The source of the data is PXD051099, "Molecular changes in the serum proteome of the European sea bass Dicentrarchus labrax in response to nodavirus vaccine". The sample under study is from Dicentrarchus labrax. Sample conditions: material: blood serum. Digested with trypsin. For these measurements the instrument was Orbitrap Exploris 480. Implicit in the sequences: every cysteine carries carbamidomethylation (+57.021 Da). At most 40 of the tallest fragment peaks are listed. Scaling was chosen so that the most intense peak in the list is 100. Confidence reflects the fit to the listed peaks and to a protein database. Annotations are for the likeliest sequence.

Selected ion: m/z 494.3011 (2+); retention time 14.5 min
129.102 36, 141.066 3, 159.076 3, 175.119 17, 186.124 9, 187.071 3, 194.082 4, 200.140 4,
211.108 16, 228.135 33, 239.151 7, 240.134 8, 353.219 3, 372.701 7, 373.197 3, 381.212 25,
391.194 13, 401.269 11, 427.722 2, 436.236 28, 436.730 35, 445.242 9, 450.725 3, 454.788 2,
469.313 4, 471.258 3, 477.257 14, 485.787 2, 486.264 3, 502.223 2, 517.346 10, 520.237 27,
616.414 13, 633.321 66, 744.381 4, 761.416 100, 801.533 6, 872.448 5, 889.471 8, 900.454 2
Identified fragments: y1 175.12; y4 517.35; y5 616.41; y7 801.53; y7^2 401.27; b2 187.07; b5 471.26; a2 159.08; p-NH3^2 485.79
Proposed peptides:
#1 GEGKVTLKR [90%]
Formula: C42H78N14O13 | Calculated mass: 986.5873 Da | Explained intensity: 12% | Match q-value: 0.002 | From protein: Complement C3 (LOC127354389, A0A8C4HN87) | Residues: 299-307 | Residues whose order the peaks leave open: G1-E2, G3-K4, T6-K8
Likely co-fragmented peptide: VQKLESER, 2+, precursor 494.77. Ions: b2 228.14; y3 391.19; b4 469.31; y4 520.24; y5 633.32; y6 761.42; y7 889.47